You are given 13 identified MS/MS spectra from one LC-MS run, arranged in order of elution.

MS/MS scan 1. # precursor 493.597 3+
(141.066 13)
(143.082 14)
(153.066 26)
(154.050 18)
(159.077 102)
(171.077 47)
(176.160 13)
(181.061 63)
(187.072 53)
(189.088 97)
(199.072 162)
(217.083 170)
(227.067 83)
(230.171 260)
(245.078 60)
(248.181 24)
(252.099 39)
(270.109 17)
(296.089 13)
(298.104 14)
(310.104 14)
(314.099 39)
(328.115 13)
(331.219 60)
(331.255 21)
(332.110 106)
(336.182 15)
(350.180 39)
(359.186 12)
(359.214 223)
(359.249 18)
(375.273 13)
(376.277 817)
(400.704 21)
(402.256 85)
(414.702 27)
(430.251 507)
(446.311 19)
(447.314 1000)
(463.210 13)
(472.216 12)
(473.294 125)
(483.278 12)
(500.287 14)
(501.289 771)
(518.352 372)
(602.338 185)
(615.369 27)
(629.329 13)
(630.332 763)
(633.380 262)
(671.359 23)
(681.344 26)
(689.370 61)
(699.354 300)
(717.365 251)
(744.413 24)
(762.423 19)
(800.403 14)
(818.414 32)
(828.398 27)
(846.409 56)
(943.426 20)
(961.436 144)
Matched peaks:
y(1) +K(+229.16) 376.277
y(2) +A 447.314
y(3) +A 518.352
y(4) +D 633.380
y(5) +E 762.423
b(1) +(+229.16)-E 359.214
b(2) +A 430.251
b(3) +A 501.289
b(4) +E 630.332
b(5) +S 717.365
b(6) +E 846.409
b(7) +D 961.436
y(1)-NH3 359.249
y(4)-H2O 615.369
y(5)-H2O 744.413
b(3)-H2O 483.278
b(5)-H2O 699.354
b(6)-H2O 828.398
b(7)-H2O 943.426
a(1) 331.219
a(2) 402.256
a(3) 473.294
a(4) 602.338
a(5) 689.370
a(6) 818.414
AA internal 143.082
DA-CO internal 159.077
DA internal 187.072
ES-CO internal 189.088
ES-H2O internal 199.072
ES internal 217.083
ED-H2O internal 227.067
ED internal 245.078
SED-H2O internal 314.099
SED internal 332.110
cleaved tag 230.171
Sequence: (+229.16)-EAAESEDAAK(+229.16)
Probability correct: 0.99
Molecular formula: C56[13C]8H105N13[15N]2O24 | Intensity explained: 92% | Bond coverage: 9 of 9 | Order taken from the database: none

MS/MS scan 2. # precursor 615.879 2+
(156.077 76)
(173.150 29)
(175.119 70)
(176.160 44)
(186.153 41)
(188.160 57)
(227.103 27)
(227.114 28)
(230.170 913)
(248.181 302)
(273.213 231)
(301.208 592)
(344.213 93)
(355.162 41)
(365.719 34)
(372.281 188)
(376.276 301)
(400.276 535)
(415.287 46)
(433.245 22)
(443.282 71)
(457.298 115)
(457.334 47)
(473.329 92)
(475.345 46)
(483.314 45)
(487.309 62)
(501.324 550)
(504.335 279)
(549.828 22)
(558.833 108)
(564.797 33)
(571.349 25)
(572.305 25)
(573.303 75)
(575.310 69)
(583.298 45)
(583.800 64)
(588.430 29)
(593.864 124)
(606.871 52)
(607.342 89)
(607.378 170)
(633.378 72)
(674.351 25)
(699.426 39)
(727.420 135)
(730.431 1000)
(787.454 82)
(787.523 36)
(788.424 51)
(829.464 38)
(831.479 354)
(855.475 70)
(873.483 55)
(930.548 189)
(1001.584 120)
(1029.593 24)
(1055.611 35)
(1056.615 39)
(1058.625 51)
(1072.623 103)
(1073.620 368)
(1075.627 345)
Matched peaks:
y(1) +K(+229.16) 376.276
y(2) +Q 504.335
y(3) +E 633.378
y(4) +P 730.431
y(4)(2+) 365.719
y(5) +T 831.479
y(6) +V 930.548
b(1) +(+229.16)-A 301.208
b(2) +V 400.276
b(3) +T 501.324
b(5) +PE 727.420
b(6) +Q 855.475
y(2)-NH3 487.309
b(3)-H2O 483.314
a(1) 273.213
a(2) 372.281
a(3) 473.329
a(5) 699.426
precursor-H2O(2+) 606.871
PE internal 227.103
PEQ internal 355.162
cleaved tag 230.170
Sequence: (+229.16)-AVTPEQK(+229.16)
Probability correct: 0.99
Molecular formula: C49[13C]8H97N11[15N]2O16 | Intensity explained: 63% | Bond coverage: 6 of 6 | Order taken from the database: none

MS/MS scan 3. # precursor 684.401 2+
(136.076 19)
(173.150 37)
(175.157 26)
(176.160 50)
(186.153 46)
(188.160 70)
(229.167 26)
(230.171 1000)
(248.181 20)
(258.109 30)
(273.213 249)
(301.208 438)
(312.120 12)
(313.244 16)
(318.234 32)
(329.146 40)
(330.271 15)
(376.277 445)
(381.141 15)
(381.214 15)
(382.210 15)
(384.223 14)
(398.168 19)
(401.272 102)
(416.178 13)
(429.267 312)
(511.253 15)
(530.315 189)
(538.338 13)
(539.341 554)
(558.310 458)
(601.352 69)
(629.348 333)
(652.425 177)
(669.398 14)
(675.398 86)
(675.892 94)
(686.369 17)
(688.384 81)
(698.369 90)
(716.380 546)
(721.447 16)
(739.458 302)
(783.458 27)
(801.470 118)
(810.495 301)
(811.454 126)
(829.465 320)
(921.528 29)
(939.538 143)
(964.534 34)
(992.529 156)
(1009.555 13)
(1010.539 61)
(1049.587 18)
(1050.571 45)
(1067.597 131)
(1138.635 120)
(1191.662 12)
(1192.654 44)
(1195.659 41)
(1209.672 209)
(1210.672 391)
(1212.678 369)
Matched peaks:
y(1) +K(+229.16) 376.277
y(2) +Y 539.341
y(3) +I 652.425
y(4) +S 739.458
y(5) +A 810.495
y(6) +E 939.538
y(7) +Q 1067.597
b(1) +(+229.16)-A 301.208
b(2) +Q 429.267
b(3) +E 558.310
b(4) +A 629.348
b(5) +S 716.380
b(6) +I 829.465
b(7) +Y 992.529
y(4)-H2O 721.447
y(6)-H2O 921.528
y(7)-H2O 1049.587
y(7)-NH3 1050.571
b(5)-H2O 698.369
b(6)-H2O 811.454
a(1) 273.213
a(2) 401.272
a(3) 530.315
a(4) 601.352
a(5) 688.384
a(6) 801.470
a(7) 964.534
precursor-H2O(2+) 675.398
precursor-NH3(2+) 675.892
QE internal 258.109
QEA internal 329.146
QEAS internal 416.178
immonium Y 136.076
cleaved tag 230.171
Sequence: (+229.16)-AQEASIYK(+229.16)
Probability correct: 0.99
Molecular formula: C56[13C]8H104N12[15N]2O18 | Intensity explained: 80% | Bond coverage: 7 of 7 | Order taken from the database: none

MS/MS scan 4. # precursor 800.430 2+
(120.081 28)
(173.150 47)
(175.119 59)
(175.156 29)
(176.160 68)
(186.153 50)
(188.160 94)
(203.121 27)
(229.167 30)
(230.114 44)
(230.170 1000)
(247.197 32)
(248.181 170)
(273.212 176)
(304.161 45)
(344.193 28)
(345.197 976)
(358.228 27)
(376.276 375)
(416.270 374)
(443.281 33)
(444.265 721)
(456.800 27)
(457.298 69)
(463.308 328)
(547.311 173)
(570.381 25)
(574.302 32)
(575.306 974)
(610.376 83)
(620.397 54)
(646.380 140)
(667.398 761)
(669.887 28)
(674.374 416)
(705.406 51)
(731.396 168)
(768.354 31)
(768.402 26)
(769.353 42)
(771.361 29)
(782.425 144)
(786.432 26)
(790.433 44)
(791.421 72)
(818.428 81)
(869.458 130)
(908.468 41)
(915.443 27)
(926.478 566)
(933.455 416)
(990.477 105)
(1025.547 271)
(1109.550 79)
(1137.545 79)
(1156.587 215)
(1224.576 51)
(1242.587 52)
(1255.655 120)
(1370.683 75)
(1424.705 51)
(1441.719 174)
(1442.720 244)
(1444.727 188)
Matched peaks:
y(1) +K(+229.16) 376.276
y(2) +S 463.308
y(3) +F 610.376
y(4) +G 667.398
y(5) +D 782.425
y(6) +S 869.458
y(7) +G 926.478
y(8) +V 1025.547
y(9) +M 1156.587
y(10) +V 1255.655
b(1) +(+229.16)-D 345.197
b(2) +V 444.265
b(3) +M 575.306
b(4) +V 674.374
b(5) +G 731.396
b(6) +S 818.428
b(7) +D 933.455
b(8) +G 990.477
b(9) +F 1137.545
b(10) +S 1224.576
y(7)-H2O 908.468
b(7)-H2O 915.443
a(2) 416.270
a(3) 547.311
a(4) 646.380
a(6) 790.433
a(9) 1109.550
precursor-H2O(2+) 791.421
immonium F 120.081
cleaved tag 230.170
Sequence: (+229.16)-DVMVGSDGFSK(+229.16)
Probability correct: 0.99
Molecular formula: C64[13C]8H116N14[15N]2O22S | Intensity explained: 80% | Bond coverage: 10 of 10 | Order taken from the database: none

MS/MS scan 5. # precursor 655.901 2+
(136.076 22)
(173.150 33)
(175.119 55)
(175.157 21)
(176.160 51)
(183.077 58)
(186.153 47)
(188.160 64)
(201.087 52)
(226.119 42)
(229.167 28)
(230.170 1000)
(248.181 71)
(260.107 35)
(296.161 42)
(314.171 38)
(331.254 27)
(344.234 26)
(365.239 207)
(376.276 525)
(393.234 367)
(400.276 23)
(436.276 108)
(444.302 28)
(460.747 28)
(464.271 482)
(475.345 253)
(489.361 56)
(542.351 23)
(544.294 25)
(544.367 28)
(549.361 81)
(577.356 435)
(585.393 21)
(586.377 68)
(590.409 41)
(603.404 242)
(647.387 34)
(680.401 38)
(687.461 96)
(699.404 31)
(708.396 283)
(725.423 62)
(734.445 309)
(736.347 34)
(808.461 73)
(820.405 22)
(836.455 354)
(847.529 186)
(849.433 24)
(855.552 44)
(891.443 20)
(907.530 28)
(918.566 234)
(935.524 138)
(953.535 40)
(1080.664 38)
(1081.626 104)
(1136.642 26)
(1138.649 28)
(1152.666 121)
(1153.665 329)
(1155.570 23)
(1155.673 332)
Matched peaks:
y(1) +K(+229.16) 376.276
y(2) +V 475.345
y(3) +Q 603.404
y(4) +M 734.445
y(5) +L 847.529
y(6) +A 918.566
b(1) +(+229.16)-Y 393.234
b(2) +A 464.271
b(3) +L 577.356
b(4) +M 708.396
b(5) +Q 836.455
b(6) +V 935.524
y(3)-H2O 585.393
y(3)-NH3 586.377
a(1) 365.239
a(2) 436.276
a(3) 549.361
a(4) 680.401
a(5) 808.461
a(6) 907.530
precursor-NH3(2+) 647.387
MQ internal 260.107
immonium Y 136.076
cleaved tag 230.170
Sequence: (+229.16)-YALMQVK(+229.16)
Probability correct: 0.99
Molecular formula: C55[13C]8H105N11[15N]2O14S | Intensity explained: 71% | Bond coverage: 6 of 6 | Order taken from the database: none

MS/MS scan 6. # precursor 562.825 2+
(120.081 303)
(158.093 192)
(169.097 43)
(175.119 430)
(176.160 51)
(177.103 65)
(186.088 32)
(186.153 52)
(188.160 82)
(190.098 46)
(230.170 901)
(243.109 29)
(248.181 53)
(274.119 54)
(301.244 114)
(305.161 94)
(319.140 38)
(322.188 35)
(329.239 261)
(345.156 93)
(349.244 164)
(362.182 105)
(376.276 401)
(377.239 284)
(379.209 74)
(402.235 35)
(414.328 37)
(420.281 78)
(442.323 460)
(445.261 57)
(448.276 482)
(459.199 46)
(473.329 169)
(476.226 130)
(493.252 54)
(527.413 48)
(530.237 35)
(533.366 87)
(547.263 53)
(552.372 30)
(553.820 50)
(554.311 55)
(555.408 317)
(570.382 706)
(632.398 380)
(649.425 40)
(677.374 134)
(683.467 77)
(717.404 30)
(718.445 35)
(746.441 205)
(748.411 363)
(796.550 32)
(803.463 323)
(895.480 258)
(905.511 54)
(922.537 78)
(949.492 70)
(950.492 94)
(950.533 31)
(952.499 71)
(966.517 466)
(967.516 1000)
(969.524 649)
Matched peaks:
y(1) +R 175.119
y(2) +F 322.188
y(3) +G 379.209
y(4) +N 493.252
y(6) +IA 677.374
y(7) +A 748.411
b(1) +(+229.16)-F 377.239
b(2) +A 448.276
b(4) +IA 632.398
b(5) +N 746.441
b(6) +G 803.463
b(7) +F 950.533
y(1)-NH3 158.093
y(2)-NH3 305.161
y(3)-NH3 362.182
y(4)-NH3 476.226
y(5)-NH3 547.263
a(1) 349.244
a(2) 420.281
a(3) 533.366
a(5) 718.445
a(7) 922.537
precursor-H2O(2+) 553.820
precursor-NH3(2+) 554.311
ANG internal 243.109
NGF internal 319.140
immonium F 120.081
cleaved tag 230.170
Sequence: (+229.16)-FAIANGFR
Probability correct: 0.99
Molecular formula: C50[13C]4H82N13[15N]O12 | Intensity explained: 46% | Bond coverage: 6 of 7 | Order taken from the database: I3-A4

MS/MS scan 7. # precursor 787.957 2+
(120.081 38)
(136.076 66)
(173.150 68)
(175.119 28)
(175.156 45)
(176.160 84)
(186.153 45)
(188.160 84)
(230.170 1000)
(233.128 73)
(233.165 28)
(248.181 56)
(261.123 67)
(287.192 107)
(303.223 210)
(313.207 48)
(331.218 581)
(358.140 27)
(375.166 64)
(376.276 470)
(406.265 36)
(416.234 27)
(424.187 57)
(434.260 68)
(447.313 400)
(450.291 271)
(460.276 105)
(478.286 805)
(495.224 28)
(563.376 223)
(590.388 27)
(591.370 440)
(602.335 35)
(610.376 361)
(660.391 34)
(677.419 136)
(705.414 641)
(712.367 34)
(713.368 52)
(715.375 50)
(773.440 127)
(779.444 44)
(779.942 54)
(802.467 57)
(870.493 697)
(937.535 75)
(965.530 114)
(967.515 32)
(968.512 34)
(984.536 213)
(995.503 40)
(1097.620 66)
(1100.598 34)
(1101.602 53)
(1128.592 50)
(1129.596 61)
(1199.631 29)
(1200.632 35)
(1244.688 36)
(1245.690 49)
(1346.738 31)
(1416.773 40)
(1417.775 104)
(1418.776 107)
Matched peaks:
y(1) +K(+229.16) 376.276
y(2) +A 447.313
y(3) +Y 610.376
y(4) +Y 773.440
y(5) +P 870.493
y(6) +N 984.536
y(7) +I 1097.620
y(8) +F 1244.688
b(1) +(+229.16)-T 331.218
b(2) +F 478.286
b(3) +I 591.370
b(4) +N 705.414
b(5) +P 802.467
b(6) +Y 965.530
b(7) +Y 1128.592
b(8) +A 1199.631
y(6)-NH3 967.515
b(2)-H2O 460.276
a(1) 303.223
a(2) 450.291
a(3) 563.376
a(4) 677.419
a(6) 937.535
a(7) 1100.598
precursor-NH3(2+) 779.444
PY-CO internal 233.128
PY internal 261.123
NPY internal 375.166
PYY internal 424.187
PYYA internal 495.224
immonium F 120.081
immonium Y 136.076
cleaved tag 230.170
precursor-NH3(2+) M+1 779.942
y(6)-NH3 M+1 968.512
b(7) M+1 1129.596
b(8) M+1 1200.632
y(8) M+1 1245.690
Sequence: (+229.16)-TFINPYYAK(+229.16)
Probability correct: 0.99
Molecular formula: C71[13C]8H117N13[15N]2O18 | Intensity explained: 85% | Bond coverage: 8 of 8 | Order taken from the database: none

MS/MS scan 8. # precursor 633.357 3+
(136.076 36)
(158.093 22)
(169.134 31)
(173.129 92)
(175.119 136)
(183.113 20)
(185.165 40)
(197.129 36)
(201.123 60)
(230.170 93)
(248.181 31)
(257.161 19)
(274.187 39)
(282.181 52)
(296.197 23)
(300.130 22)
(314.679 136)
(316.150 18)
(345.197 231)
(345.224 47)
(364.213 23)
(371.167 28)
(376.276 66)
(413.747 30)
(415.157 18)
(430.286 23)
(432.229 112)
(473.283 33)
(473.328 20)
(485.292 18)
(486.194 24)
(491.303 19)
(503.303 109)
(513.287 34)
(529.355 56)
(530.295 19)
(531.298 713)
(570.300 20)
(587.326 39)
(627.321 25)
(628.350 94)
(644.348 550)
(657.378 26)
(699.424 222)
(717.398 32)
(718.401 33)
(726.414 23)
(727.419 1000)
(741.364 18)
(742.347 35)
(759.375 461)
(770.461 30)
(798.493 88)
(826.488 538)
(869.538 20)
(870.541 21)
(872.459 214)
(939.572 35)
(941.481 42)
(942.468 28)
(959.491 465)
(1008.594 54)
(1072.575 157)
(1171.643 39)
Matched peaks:
y(1) +R 175.119
y(2) +V 274.187
y(3) +A 345.224
y(4) +Q 473.283
y(5) +N 587.326
y(6) +G 644.348
y(7) +D 759.375
y(8) +L 872.459
y(9) +S 959.491
y(10) +I 1072.575
y(11) +V 1171.643
b(1) +(+229.16)-D 345.197
b(2) +S 432.229
b(3) +V 531.298
b(4) +P 628.350
b(5) +V 727.419
b(6) +V 826.488
b(7) +I 939.572
y(1)-NH3 158.093
y(2)-NH3 257.161
y(5)-NH3 570.300
y(6)-NH3 627.321
y(7)-H2O 741.364
y(7)-NH3 742.347
y(9)-H2O 941.481
y(9)-NH3 942.468
b(3)-H2O 513.287
b(8)-H2O 1008.594
a(3) 503.303
a(5) 699.424
a(6) 798.493
VP-CO internal 169.134
IS-CO internal 173.129
IS-H2O internal 183.113
VP internal 197.129
IS internal 201.123
VPV internal 296.197
GNQ internal 300.130
SLD internal 316.150
GNQA internal 371.167
DGNQ internal 415.157
cleaved tag 230.170
Sequence: (+229.16)-DSVPVVISLDGNQAVR
Probability correct: 0.99
Molecular formula: C79[13C]4H141N22[15N]O27 | Intensity explained: 89% | Bond coverage: 15 of 15 | Order taken from the database: none

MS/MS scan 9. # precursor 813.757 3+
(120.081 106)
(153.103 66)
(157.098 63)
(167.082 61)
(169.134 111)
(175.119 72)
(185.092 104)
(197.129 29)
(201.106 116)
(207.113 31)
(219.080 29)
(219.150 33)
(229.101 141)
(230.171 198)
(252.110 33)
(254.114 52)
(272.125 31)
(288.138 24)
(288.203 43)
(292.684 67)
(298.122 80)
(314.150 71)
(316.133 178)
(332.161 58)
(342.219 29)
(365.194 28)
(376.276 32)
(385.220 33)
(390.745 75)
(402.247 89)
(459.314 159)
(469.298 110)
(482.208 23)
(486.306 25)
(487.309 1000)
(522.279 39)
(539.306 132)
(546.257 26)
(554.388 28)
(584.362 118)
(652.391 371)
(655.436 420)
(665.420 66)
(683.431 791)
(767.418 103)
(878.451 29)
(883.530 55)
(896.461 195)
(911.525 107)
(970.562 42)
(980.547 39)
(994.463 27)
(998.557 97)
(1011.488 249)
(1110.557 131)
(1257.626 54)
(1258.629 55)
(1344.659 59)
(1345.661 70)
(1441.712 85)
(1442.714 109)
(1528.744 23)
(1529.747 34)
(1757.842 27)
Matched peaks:
y(1) +R 175.119
y(2) +L 288.203
y(3) +N 402.247
y(4) +H 539.306
y(5) +L 652.391
y(6) +D 767.418
y(7) +E 896.461
y(8) +D 1011.488
y(9) +V 1110.557
y(10) +F 1257.626
y(11) +S 1344.659
y(12) +P 1441.712
y(13) +S 1528.744
b(2) +(+42.01)-SK(+229.16) 487.309
b(3) +P 584.362
b(3)(2+) 292.684
b(4) +V 683.431
b(4)(2+) 342.219
b(5)(2+) +P 390.745
b(6) +M 911.525
b(7) +S 998.557
y(3)-NH3 385.220
y(4)-NH3 522.279
y(7)-H2O 878.451
y(8)-NH3 994.463
b(2)-H2O 469.298
b(4)-H2O 665.420
b(7)-H2O 980.547
a(2) 459.314
a(4) 655.436
a(6) 883.530
a(7) 970.562
SP-CO internal 157.098
SP-H2O internal 167.082
PV-CO internal 169.134
SP internal 185.092
PV internal 197.129
PM-CO internal 201.106
MS internal 219.080
PM internal 229.101
HN internal 252.110
SPS-H2O internal 254.114
SPS internal 272.125
PMS-H2O internal 298.122
PSF-H2O internal 314.150
PMS internal 316.133
PSF internal 332.161
LHN internal 365.194
PSFVD internal 546.257
K(+229.16)PV internal 554.388
immonium F 120.081
cleaved tag 230.171
y(10) M+1 1258.629
y(11) M+1 1345.661
y(12) M+1 1442.714
y(13) M+1 1529.747
Sequence: (+42.01)-SK(+229.16)PVPMSPSFVDEDLHNLR
Probability correct: 0.99
Molecular formula: C105[13C]4H172N27[15N]O33S | Intensity explained: 96% | Bond coverage: 17 of 18 | Order taken from the database: S1-K2

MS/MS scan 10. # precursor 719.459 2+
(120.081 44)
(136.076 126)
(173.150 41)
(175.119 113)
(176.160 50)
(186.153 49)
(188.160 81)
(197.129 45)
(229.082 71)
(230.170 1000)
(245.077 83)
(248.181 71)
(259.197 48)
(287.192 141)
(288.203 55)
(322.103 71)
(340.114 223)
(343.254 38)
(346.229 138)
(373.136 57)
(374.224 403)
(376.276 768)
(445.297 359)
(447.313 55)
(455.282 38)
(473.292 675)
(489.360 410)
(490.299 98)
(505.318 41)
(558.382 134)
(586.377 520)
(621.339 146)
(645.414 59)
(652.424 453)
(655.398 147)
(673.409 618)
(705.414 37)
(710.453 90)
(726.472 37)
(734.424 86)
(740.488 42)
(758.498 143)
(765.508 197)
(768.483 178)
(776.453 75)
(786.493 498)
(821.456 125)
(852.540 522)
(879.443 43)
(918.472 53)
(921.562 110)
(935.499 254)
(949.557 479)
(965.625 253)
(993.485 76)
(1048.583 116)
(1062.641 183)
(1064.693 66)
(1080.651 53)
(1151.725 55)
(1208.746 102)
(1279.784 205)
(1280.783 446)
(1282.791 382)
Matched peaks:
y(1) +K(+229.16) 376.276
y(2) +L 489.360
y(3) +Y 652.424
y(4) +L 765.508
y(5) +S 852.540
y(6) +I 965.625
y(7) +V 1064.693
y(8) +S 1151.725
b(1) +(+229.16)-G 287.192
b(2) +S 374.224
b(3) +V 473.292
b(4) +I 586.377
b(5) +S 673.409
b(6) +L 786.493
b(7) +Y 949.557
b(8) +L 1062.641
b(3)-H2O 455.282
b(5)-H2O 655.398
b(6)-H2O 768.483
a(1) 259.197
a(2) 346.229
a(3) 445.297
a(4) 558.382
a(5) 645.414
a(6) 758.498
a(7) 921.562
precursor-H2O(2+) 710.453
immonium Y 136.076
cleaved tag 230.170
Sequence: (+229.16)-GSVISLYLK(+229.16)
Probability correct: 0.99
Molecular formula: C62[13C]8H118N12[15N]2O17 | Intensity explained: 71% | Bond coverage: 8 of 8 | Order taken from the database: none

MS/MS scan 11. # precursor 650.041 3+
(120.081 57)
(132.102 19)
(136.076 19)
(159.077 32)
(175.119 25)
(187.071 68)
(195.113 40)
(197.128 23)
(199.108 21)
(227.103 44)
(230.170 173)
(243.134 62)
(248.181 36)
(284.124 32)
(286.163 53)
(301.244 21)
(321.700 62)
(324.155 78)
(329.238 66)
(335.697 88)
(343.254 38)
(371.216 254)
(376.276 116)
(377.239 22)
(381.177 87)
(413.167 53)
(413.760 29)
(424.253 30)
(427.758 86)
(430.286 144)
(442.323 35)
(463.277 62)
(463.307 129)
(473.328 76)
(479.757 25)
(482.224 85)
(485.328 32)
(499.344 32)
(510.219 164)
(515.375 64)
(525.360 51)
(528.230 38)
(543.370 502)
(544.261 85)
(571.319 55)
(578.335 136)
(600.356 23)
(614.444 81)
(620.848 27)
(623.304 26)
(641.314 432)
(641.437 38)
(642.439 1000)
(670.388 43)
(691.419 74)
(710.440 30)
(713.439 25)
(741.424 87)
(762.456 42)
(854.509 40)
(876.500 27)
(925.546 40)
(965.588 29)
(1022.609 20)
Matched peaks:
y(1) +K(+229.16) 376.276
y(2) +S 463.307
y(3) +D 578.335
y(4) +L 691.419
y(5) +A 762.456
y(6) +N 876.500
b(1) +(+229.16)-F 377.239
b(3) +HG 571.319
b(3)(2+) 286.163
b(4) +V 670.388
b(4)(2+) 335.697
b(5) +A 741.424
b(5)(2+) 371.216
b(6) +L 854.509
b(6)(2+) 427.758
b(7) +A 925.546
b(7)(2+) 463.277
immonium F 120.081
cleaved tag 230.170
Sequence: (+229.16)-FHGVALAFNALDSK(+229.16)
Probability correct: 0.99
Molecular formula: C85[13C]8H144N20[15N]2O23 | Intensity explained: 29% | Bond coverage: 12 of 13 | Order taken from the database: H2-G3

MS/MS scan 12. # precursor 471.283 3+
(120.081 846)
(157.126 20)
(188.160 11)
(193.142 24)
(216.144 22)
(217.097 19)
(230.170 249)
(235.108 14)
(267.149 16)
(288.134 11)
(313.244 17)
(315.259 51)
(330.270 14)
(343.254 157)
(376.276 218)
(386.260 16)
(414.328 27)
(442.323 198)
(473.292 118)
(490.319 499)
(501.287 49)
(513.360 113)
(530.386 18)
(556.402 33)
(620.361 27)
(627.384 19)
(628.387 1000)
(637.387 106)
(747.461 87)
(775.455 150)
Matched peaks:
y(1) +K(+229.16) 376.276
y(2) +N 490.319
y(3) +F 637.387
b(1) +(+229.16)-L 343.254
b(2) +V 442.323
b(3) +A 513.360
b(4) +D 628.387
b(5) +F 775.455
y(2)-NH3 473.292
y(3)-NH3 620.361
a(1) 315.259
a(2) 414.328
a(5) 747.461
immonium F 120.081
cleaved tag 230.170
Sequence: (+229.16)-LVADFFNK(+229.16)
Probability correct: 0.99
Molecular formula: C62[13C]8H108N12[15N]2O16 | Intensity explained: 93% | Bond coverage: 7 of 7 | Order taken from the database: none

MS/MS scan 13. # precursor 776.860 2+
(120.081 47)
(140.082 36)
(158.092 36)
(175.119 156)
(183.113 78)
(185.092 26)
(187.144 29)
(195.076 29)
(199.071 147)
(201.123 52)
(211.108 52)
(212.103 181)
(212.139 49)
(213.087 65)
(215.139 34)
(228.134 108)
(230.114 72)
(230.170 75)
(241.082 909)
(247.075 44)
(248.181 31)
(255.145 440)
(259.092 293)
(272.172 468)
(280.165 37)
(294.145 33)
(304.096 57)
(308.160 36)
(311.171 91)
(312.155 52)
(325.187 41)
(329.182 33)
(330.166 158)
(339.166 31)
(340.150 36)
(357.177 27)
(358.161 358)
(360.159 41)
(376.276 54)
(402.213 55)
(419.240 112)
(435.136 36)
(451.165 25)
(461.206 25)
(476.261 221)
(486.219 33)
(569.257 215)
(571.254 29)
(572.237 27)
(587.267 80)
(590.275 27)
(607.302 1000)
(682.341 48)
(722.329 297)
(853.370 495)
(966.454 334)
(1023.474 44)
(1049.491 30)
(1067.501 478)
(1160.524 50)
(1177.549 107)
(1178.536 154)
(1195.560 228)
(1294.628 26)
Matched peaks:
y(1) +R 175.119
y(2) +P 272.172
y(3) +F 419.240
y(4) +G 476.261
y(5) +M 607.302
y(6) +D 722.329
y(7) +M 853.370
y(8) +L 966.454
y(9) +T 1067.501
y(10) +Q 1195.560
y(11) +V 1294.628
b(2) +(+42.01)-SE 259.092
b(3) +V 358.161
b(4) +Q 486.219
b(5) +T 587.267
y(1)-NH3 158.092
y(2)-NH3 255.145
y(3)-NH3 402.213
y(5)-NH3 590.275
y(9)-H2O 1049.491
y(10)-H2O 1177.549
y(10)-NH3 1178.536
b(2)-H2O 241.082
b(3)-H2O 340.150
b(5)-H2O 569.257
b(6)-H2O 682.341
a(3) 330.166
TL-CO internal 187.144
QT-H2O internal 212.103
TL internal 215.139
VQ internal 228.134
QT internal 230.114
MD internal 247.075
DMG internal 304.096
VQT-H2O internal 311.171
VQT internal 329.182
EVQ-H2O internal 339.166
EVQ internal 357.177
LMD internal 360.159
MDMG internal 435.136
DMGF internal 451.165
TLMD internal 461.206
immonium F 120.081
Sequence: (+42.01)-SEVQTLMDMGFPR
Probability correct: 0.99
Molecular formula: C66H105N17O22S2 | Intensity explained: 88% | Bond coverage: 11 of 12 | Order taken from the database: S1-E2

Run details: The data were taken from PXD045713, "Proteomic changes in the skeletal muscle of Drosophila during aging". The biological source of the sample is Drosophila melanogaster. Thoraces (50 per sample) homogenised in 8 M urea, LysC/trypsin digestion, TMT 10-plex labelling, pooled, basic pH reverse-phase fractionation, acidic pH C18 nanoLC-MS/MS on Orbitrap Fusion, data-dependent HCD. Experimental condition: run type: fraction series; strain: w1118; material: thorax (skeletal muscle), male; mixed conditions: age 1 week and 8 weeks; fraction: 15. Protein digestion was performed with trypsin. These are HCD spectra acquired on Orbitrap Fusion.